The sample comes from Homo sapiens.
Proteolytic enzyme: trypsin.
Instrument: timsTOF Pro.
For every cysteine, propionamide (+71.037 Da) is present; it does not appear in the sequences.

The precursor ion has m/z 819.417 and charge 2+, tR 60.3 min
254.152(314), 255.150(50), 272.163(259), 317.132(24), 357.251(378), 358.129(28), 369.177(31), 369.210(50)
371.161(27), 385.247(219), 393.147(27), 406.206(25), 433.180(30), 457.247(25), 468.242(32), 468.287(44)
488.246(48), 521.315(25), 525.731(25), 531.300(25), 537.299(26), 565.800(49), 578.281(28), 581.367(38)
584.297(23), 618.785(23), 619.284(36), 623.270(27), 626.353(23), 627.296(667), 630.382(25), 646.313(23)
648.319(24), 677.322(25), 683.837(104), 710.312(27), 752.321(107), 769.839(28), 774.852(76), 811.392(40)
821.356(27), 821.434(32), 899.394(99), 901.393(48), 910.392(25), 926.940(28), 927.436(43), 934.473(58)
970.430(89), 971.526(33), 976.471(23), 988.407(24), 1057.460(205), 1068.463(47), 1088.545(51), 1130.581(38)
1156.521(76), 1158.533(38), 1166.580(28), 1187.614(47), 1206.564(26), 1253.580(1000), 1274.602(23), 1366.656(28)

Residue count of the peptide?
15 residues.

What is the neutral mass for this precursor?
1636.819 Da, found by subtracting 1.00728 from the m/z and multiplying the difference by 2.

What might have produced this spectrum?
#1 LSAIPVSAFCNSETK (99%)

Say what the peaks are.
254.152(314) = b3-H2O, 255.150(50) = unknown, 272.163(259) = b3, 317.132(24) = unknown, 357.251(378) = a4, 358.129(28) = unknown, 369.177(31) = unknown, 369.210(50) = int. SAIP
371.161(27) = unknown, 385.247(219) = b4, 393.147(27) = unknown, 406.206(25) = unknown, 433.180(30) = unknown, 457.247(25) = unknown, 468.242(32) = unknown, 468.287(44) = unknown
488.246(48) = unknown, 521.315(25) = unknown, 525.731(25) = unknown, 531.300(25) = unknown, 537.299(26) = unknown, 565.800(49) = unknown, 578.281(28) = y5, 581.367(38) = b6
584.297(23) = unknown, 618.785(23) = y11-NH3^2, 619.284(36) = y11-NH3^2 isotope, 623.270(27) = unknown, 626.353(23) = unknown, 627.296(667) = y11^2, 630.382(25) = unknown, 646.313(23) = unknown
648.319(24) = unknown, 677.322(25) = unknown, 683.837(104) = y12^2, 710.312(27) = unknown, 752.321(107) = y6, 769.839(28) = unknown, 774.852(76) = unknown, 811.392(40) = unknown
821.356(27) = unknown, 821.434(32) = unknown, 899.394(99) = y7, 901.393(48) = unknown, 910.392(25) = unknown, 926.940(28) = unknown, 927.436(43) = unknown, 934.473(58) = unknown
970.430(89) = y8, 971.526(33) = unknown, 976.471(23) = unknown, 988.407(24) = unknown, 1057.460(205) = y9, 1068.463(47) = unknown, 1088.545(51) = unknown, 1130.581(38) = unknown
1156.521(76) = y10, 1158.533(38) = unknown, 1166.580(28) = unknown, 1187.614(47) = unknown, 1206.564(26) = unknown, 1253.580(1000) = y11, 1274.602(23) = unknown, 1366.656(28) = y12

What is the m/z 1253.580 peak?
Ion y11 is the peak at m/z 1253.580: the last 11 residues (PVSAFCNSETK), charge 1+.

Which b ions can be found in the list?
b3, b4 and b6.

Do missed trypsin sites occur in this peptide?
Zero.

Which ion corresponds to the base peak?
Peak m/z 1253.580 -> y11: the last 11 residues (PVSAFCNSETK), charge 1+.